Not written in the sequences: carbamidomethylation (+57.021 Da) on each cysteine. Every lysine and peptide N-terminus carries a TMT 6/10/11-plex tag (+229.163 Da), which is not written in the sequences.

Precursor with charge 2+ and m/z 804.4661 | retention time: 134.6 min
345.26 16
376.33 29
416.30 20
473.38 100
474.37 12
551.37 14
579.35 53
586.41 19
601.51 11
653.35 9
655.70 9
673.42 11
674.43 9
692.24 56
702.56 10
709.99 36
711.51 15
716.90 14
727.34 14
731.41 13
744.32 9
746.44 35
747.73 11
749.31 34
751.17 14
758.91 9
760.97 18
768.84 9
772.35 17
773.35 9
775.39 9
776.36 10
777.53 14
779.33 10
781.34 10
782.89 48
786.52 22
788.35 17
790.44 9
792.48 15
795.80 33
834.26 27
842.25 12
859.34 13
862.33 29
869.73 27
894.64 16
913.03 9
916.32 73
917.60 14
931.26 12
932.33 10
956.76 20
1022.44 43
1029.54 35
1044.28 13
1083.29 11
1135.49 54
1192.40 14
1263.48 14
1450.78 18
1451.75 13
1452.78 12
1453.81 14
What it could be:
- DAYIGLCLPK - confident, 99%
PTMs: only the fixed ones | Molecular formula: C68[13C]8H124N14[15N]2O19S | Matched intensity: 53% | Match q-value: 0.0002 | Protein's organism: Homo sapiens | Observed mass: 1606.918 Da | Residues whose order the peaks leave open: none
Assignments: {"345.26": "b1", "376.33": "y1", "416.30": "b2", "473.38": "y2", "474.37": "y2 13C", "551.37": "a3", "579.35": "b3", "586.41": "y3", "692.24": "b4", "731.41": "b5-H2O", "746.44": "y4", "749.31": "b5", "795.80": "precursor-H2O^2", "859.34": "y5", "862.33": "b6", "916.32": "y6", "1022.44": "b7", "1029.54": "y7", "1135.49": "b8", "1192.40": "y8", "1263.48": "y9"}

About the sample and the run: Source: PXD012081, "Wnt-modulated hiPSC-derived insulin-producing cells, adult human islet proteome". The sample was sourced from Homo sapiens. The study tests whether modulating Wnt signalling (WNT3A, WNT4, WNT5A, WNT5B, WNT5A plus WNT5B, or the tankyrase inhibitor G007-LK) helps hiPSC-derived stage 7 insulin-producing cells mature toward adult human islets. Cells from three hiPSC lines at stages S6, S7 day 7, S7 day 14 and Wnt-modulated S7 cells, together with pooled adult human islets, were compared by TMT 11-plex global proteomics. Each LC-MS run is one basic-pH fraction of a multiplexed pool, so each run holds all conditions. Sample conditions: run type: fraction series; material: hiPSC-derived pancreatic endocrine cells and adult pancreatic islets (mixed in TMT pool); extract: basic pH reversed-phase peptide fraction. The proteins underwent trypsin digestion. The mass spectrometer used was Orbitrap Fusion, with CID as the fragmentation method. Fragment masses are of low resolution, good to about 0.5 m/z.